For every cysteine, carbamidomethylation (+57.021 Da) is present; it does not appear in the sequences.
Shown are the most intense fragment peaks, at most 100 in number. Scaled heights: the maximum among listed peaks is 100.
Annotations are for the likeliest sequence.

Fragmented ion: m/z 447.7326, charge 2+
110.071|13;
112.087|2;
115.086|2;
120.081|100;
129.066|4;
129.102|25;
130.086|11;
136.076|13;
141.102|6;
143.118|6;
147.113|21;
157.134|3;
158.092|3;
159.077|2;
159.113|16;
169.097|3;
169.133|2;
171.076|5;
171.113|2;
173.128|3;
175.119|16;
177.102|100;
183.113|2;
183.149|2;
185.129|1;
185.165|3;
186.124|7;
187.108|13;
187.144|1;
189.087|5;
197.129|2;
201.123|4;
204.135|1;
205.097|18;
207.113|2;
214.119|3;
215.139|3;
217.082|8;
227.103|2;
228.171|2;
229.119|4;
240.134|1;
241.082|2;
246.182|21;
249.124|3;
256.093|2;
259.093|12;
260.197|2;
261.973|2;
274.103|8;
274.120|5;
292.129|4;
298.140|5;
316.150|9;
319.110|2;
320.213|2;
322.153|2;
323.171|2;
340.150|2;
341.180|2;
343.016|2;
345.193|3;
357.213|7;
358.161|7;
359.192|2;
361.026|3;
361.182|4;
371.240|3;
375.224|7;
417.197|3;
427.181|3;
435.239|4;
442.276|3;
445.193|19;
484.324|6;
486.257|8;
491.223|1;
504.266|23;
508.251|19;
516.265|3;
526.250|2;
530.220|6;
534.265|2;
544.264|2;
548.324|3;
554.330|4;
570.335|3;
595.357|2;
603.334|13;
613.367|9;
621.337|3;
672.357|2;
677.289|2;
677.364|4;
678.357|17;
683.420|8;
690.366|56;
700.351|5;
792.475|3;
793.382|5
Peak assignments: 120.081 = imm F; 129.102 = y1-H2O; 130.086 = y1-NH3; 147.113 = y1; 159.113 = int SV-CO; 169.097 = int SV-H2O; 177.102 = a2; 187.108 = int SV; 201.123 = int VE-CO; 205.097 = b2; 228.171 = y2-H2O; 229.119 = int VE; 241.082 = int EE-H2O; 246.182 = y2; 259.093 = int EE; 274.120 = b3-H2O; 292.129 = b3; 298.140 = int SVE-H2O; 316.150 = int SVE; 340.150 = int VEE-H2O; 357.213 = y3-H2O; 358.161 = int VEE; 375.224 = y3; 445.193 = int SVEE; 486.257 = y4-H2O; 504.266 = y4; 603.334 = y5; 672.357 = y6-H2O; 690.366 = y6
Rank 1: GFSVEEVK (0.99)
Formula: C40H63N9O14
Calculated monoisotopic mass: 893.4494 Da
Share of listed intensity explained: 64%
Cleavages seen: 6 of 7
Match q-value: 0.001
Termini: one end was not made by the enzyme
Order taken from the database: G1-F2

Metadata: Digestion: trypsin. Instrument: Orbitrap Exploris 480, HCD.